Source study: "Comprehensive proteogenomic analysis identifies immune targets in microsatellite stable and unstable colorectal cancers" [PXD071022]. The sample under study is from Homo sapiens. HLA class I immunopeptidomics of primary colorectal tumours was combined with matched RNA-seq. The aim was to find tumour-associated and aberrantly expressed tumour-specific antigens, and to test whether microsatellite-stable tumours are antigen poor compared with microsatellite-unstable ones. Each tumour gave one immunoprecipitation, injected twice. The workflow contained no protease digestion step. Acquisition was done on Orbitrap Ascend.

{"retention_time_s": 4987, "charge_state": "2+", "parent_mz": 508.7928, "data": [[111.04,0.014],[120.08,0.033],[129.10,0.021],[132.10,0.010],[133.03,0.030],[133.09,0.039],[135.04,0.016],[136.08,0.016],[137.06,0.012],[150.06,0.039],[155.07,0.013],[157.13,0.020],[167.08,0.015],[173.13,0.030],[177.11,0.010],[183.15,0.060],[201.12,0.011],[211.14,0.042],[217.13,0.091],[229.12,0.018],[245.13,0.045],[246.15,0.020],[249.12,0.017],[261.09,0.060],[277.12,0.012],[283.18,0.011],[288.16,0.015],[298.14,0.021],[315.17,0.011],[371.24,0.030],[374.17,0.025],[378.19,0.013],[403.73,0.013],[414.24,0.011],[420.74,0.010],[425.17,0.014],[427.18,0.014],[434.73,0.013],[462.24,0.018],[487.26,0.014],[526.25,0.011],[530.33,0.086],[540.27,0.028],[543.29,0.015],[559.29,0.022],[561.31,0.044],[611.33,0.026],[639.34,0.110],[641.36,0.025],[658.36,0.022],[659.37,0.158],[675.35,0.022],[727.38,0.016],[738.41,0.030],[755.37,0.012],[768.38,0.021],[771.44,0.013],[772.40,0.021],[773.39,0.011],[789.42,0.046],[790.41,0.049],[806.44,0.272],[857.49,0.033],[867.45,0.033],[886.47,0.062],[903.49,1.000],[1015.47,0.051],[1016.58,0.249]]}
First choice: LPFEGKVNL
Est. probability: 99%
Mods: none
Elemental formula: C48H77N11O13
Monoisotopic mass: 1015.5702 Da
Precursor mass error: +0.8 ppm
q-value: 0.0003
From protein: tRNA (guanine(10)-N(2))-methyltransferase TRMT11 (TRMT11, Q7Z4G4)
Residues: 134-142
Organism: Homo sapiens
Observed mass: 1015.571 Da
Residues the ladder does not order: G5-V7
Assigned peaks:
mz,ion
120.08,immonium F
132.10,y1
183.15,a2
211.14,b2
217.13,internal PF-CO
229.12,y2-NH3
245.13,internal PF
246.15,y2
249.12,internal FE-CO
277.12,internal FE
315.17,internal EGK
374.17,internal PFE
403.73,y7^2
414.24,internal EGKV
434.73,b8-NH3^2
462.24,internal FEGK
487.26,b4
530.33,y5
559.29,internal PFEGK
641.36,y6-H2O
658.36,internal PFEGKV
659.37,y6
771.44,b7
789.42,y7-NH3
806.44,y7
886.47,y8-NH3
903.49,y8
1016.58,precursor